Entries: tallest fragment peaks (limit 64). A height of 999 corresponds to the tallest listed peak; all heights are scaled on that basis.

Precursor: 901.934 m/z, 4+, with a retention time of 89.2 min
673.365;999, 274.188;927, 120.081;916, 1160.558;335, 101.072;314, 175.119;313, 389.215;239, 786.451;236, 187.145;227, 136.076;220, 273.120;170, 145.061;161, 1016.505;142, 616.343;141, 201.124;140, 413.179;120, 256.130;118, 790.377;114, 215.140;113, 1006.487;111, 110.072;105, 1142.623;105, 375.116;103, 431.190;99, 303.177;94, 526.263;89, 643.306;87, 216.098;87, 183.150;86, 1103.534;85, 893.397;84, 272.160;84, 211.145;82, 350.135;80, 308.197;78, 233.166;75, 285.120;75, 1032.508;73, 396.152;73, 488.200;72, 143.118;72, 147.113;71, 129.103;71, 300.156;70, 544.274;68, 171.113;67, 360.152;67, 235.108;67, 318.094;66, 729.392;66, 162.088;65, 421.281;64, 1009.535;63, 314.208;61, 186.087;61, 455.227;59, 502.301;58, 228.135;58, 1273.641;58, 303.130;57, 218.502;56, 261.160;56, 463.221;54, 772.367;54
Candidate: SGQSALYDALFSSQSPK(gg)DTSFLGSDDIGNIDVR (very high, 99%)
Formula: C154H238N42O58 | Theoretical neutral mass: 3603.6965 Da | Share of listed intensity explained: 79% | Measured neutral mass: 3603.707 Da | Order not fixed by the main ion series: S1-G2, Y7-A9, F11-F21
Ion assignments: y6 = 673.37; y2 = 274.19; Imm-F = 120.08; y11 = 1160.56; Imm-Q = 101.07; y1 = 175.12; y3 = 389.22; y7 = 786.45; Imm-Y = 136.08; b3 = 273.12; b2 = 145.06; y9 = 1016.51; y5 = 616.34; b5-18 = 413.18; internal-PK(gg)DTSF = 790.38; b10 = 1006.49; internal-GSDD = 375.12; b5 = 431.19; b6-18 = 526.26; internal-PK(gg)DTS = 643.31; internal-QS = 216.10; y10 = 1103.53; b9 = 893.40; internal-SAL = 272.16; internal-YDA = 350.14; internal-LF-28 = 233.17; internal-SSQ-18 = 285.12; internal-LG-28 = 143.12; internal-DAL = 300.16; b6 = 544.27; internal-LG = 171.11; b4 = 360.15; internal-FS = 235.11; internal-SDD = 318.09; internal-GQ = 186.09; internal-PK(gg)D = 455.23; y4 = 502.30; internal-NI = 228.14; y12 = 1273.64; internal-SSQ = 303.13; internal-LF = 261.16; internal-ALYD = 463.22

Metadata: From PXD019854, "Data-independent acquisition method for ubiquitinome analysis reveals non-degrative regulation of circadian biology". The material is from Homo sapiens. Sample conditions: strain: U2OS; material: cells; treatment: MG132 (proteasome inhibitor); dose: 10 µM; time: 4 h; medium: DMEM with 10% fetal bovine serum; extract: diGly (K-ε-GG) antibody enrichment; fraction: pool P1. Enzyme: trypsin. Fragment spectra were generated by HCD and measured on Q Exactive.